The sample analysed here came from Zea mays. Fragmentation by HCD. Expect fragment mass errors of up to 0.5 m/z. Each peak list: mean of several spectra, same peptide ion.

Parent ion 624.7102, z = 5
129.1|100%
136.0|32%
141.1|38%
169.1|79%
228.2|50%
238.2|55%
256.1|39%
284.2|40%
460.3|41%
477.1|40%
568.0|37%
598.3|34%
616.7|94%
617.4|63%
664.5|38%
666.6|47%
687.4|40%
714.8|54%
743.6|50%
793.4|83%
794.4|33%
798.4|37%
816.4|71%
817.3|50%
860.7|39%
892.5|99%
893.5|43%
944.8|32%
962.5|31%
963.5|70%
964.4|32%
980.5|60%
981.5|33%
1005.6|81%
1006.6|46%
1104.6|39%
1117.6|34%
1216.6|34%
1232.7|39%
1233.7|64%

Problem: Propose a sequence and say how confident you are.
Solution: EGHYEAEFK(ac)VPASFGPVGAVLVENEHHK
Certainty: 0.99

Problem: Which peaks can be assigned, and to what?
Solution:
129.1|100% none
136.0|32% immonium Y
141.1|38% none
169.1|79% b2-H2O
228.2|50% none
238.2|55% none
256.1|39% none
284.2|40% y2
460.3|41% none
477.1|40% none
568.0|37% none
598.3|34% none
616.7|94% none
617.4|63% none
664.5|38% y5
666.6|47% y12++
687.4|40% b6
714.8|54% none
743.6|50% y14++
793.4|83% y6
794.4|33% y6 isotope
798.4|37% b7-H2O
816.4|71% b7
817.3|50% none
860.7|39% y16++
892.5|99% y7
893.5|43% y7 isotope
944.8|32% y18++ or b17++
962.5|31% none
963.5|70% b8
964.4|32% b8 isotope
980.5|60% none
981.5|33% none
1005.6|81% y8
1006.6|46% y8 isotope
1104.6|39% y9
1117.6|34% none
1216.6|34% none
1232.7|39% y11
1233.7|64% none

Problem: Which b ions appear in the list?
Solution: b6, b7 and b8.

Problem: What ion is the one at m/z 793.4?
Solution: m/z 793.4, ion y6, the last 6 residues (ENEHHK), charge 1+.